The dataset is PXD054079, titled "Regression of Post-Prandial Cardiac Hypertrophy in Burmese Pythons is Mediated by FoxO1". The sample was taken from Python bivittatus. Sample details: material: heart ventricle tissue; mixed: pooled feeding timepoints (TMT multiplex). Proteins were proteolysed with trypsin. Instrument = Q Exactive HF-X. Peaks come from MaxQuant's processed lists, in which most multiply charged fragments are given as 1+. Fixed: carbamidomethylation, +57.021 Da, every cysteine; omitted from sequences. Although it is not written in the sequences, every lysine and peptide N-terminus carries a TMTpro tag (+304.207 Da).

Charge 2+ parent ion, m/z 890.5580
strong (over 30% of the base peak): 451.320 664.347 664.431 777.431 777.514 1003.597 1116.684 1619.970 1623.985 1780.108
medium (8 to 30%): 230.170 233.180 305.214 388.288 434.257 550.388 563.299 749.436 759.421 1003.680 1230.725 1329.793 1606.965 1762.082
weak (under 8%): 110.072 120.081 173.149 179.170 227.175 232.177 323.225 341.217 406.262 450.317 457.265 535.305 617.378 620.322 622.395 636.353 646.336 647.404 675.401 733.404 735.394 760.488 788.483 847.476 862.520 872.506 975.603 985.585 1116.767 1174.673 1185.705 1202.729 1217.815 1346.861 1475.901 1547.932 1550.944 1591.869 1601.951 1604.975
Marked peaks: int. IL 227.18, tag ion 305.21, int. ILN 341.22, a1 406.26, b1 434.26, y1 451.32, int. ETIL 457.27, a2 535.31, y2 550.39, b2 563.30, a3 636.35, b3-H2O 646.34, y3-NH3 647.40, b3 664.35, y3 664.43, a4 749.44, b4-H2O 759.42, y4-NH3 760.49, b4 777.43, y4 777.51, b5-H2O 872.51, a6 975.60, b6-H2O 985.59, b6 1003.60, y6 1003.68, b7 1116.68, y7 1116.77, a8 1202.73, y8 1217.82, b8 1230.73, b9 1329.79, y9 1346.86, precursor 1780.11
Candidates:
* EETILILNVK, probability 99%
PTMs: only the fixed ones; Formula: C69[13C]14H144N14[15N]4O23; Calculated mass: 1779.1003 Da; Error: +0.7 ppm; Intensity explained: 75%; Species: Python bivittatus; Measured neutral mass: 1779.101 Da; Residues whose order the peaks leave open: none